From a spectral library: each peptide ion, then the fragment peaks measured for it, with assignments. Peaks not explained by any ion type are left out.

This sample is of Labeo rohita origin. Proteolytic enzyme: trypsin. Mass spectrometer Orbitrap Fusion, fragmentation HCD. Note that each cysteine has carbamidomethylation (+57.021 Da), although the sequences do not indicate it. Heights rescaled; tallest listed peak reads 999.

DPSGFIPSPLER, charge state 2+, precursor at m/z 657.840
102.05 ... 45 [immonium E], 120.08 ... 198 [immonium F], 175.12 ... 134 [y1], 185.09 ... 150 [a2], 213.09 ... 111 [b2], 300.12 ... 61 [b3], 339.13 ... 108 [b4-H2O], 357.14 ... 89 [b4], 476.21 ... 196 [a5], 504.20 ... 261 [b5]
589.30 ... 80 [a6], 601.32 ... 57 [y5], 617.29 ... 110 [b6], 698.38 ... 999 [y6], 811.46 ... 202 [y7], 958.52 ... 80 [y8], 1015.54 ... 121 [y9], 1102.58 ... 126 [y10]
P(correct): 99%

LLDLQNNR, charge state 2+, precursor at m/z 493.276
101.07 ... 32 [immonium Q], 175.12 ... 135 [y1], 199.18 ... 601 [a2], 201.12 ... 80 [int LD-CO], 227.17 ... 139 [b2], 229.12 ... 50 [int LD], 289.16 ... 35 [y2], 342.20 ... 152 [b3], 386.17 ... 41 [y3-NH3], 403.20 ... 128 [y3]
513.25 ... 31 [y4-H2O], 514.24 ... 42 [y4-NH3], 531.26 ... 221 [y4], 644.34 ... 360 [y5], 759.37 ... 999 [y6], 872.45 ... 208 [y7]
P(correct): 99%

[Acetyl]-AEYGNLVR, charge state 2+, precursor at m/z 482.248
102.05 ... 347 [immonium E], 114.05 ... 209 [b1], 136.07 ... 558 [immonium Y], 172.07 ... 43 [int GN], 175.12 ... 345 [y1], 185.16 ... 112 [int LV-CO], 213.16 ... 50 [int LV], 243.10 ... 141 [b2], 257.16 ... 39 [y2-NH3], 274.19 ... 160 [y2]
335.13 ... 52 [int YGN], 387.27 ... 124 [y3], 501.31 ... 131 [y4], 541.31 ... 156 [y5-NH3], 558.33 ... 999 [y5], 704.37 ... 36 [y6-NH3], 721.39 ... 707 [y6], 832.42 ... 91 [y7-H2O], 850.43 ... 136 [y7]
P(correct): 99%